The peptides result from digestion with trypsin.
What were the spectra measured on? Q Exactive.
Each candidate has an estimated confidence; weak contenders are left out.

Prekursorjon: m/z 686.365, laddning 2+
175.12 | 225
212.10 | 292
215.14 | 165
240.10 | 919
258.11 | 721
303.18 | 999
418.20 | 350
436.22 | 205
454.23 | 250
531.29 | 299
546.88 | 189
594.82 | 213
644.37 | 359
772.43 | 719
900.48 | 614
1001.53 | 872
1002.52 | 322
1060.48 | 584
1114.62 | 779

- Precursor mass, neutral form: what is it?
  Subtract 1.00728 from the m/z and multiply the result by 2: 1370.715 Da.

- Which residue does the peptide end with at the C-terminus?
  The residue is arginine (R).

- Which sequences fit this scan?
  {"EQLTQQIIDAGR": 0.99}

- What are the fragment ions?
  y1 (175.12) | y3 (303.18) | y4 (418.20) | y5 (531.29) | y6 (644.37) | y7 (772.43) | y8 (900.48) | y9 (1001.53) | y10 (1114.62) | b2 (258.11) | b2-H2O (240.10) | b4-H2O (454.23) | internal-LT (215.14)

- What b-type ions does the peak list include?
  b2.

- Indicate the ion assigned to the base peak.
  m/z 303.18 is due to y3, that is, the last 3 residues (AGR), charge 1+.

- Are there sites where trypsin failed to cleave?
  The peptide contains none.